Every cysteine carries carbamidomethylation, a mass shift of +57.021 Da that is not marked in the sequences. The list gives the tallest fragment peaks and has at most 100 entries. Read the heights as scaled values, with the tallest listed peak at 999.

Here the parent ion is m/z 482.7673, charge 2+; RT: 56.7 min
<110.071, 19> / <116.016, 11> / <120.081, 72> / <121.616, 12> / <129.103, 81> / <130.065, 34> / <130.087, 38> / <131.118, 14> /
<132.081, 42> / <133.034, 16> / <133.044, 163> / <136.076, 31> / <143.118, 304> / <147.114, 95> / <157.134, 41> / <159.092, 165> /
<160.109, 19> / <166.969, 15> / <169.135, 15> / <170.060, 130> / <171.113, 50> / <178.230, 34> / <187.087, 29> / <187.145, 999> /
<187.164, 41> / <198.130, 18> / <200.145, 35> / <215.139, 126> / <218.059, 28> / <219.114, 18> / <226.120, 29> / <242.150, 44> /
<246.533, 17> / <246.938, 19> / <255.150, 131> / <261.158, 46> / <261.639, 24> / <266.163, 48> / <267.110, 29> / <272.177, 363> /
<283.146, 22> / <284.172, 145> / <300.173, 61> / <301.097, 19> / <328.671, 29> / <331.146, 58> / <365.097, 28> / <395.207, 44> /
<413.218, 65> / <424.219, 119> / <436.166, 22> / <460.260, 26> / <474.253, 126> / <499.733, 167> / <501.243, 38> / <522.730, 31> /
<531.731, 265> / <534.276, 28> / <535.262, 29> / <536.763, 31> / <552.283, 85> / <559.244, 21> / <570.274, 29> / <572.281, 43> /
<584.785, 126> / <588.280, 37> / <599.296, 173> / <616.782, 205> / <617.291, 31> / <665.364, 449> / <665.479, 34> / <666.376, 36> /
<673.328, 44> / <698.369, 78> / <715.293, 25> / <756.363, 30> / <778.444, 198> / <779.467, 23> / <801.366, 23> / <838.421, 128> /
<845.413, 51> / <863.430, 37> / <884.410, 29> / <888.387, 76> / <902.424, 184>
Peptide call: WIIQYNK (99%)
Chemical formula: C47H69N11O11; Precursor mass error: +2.3 ppm; Explained intensity: 27%; Bond coverage: 6 of 6; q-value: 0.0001; Measured neutral mass: 963.520 Da; Residues the ladder does not order: none
Labelled peaks:
- y1+ +K, 147.11
- y2+ +N, 261.16
- y3+ +Y, 424.22
- y4+ +Q, 552.28
- y5+ +I, 665.36
- y6+ +I, 778.44
- b2+ +WI, 300.17
- y1-H2O+, 129.10
- y1-NH3+, 130.09
- y4-NH3+, 535.26
- a2+, 272.18
- parent-NH3++, 474.25
- immonium Y, 136.08
- immonium W, 159.09
Further peaks fit a co-eluting peptide: TLGLCGM(ox)VWEHK (3+, m/z 482.90): b2+ 215.14, y2+ 284.17, y3+ 413.22, y4+ 599.30, y5+ 698.37, y7+ 902.42

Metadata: Enzyme: trypsin. The instrument in this experiment was Orbitrap Fusion Lumos; ions were fragmented by HCD.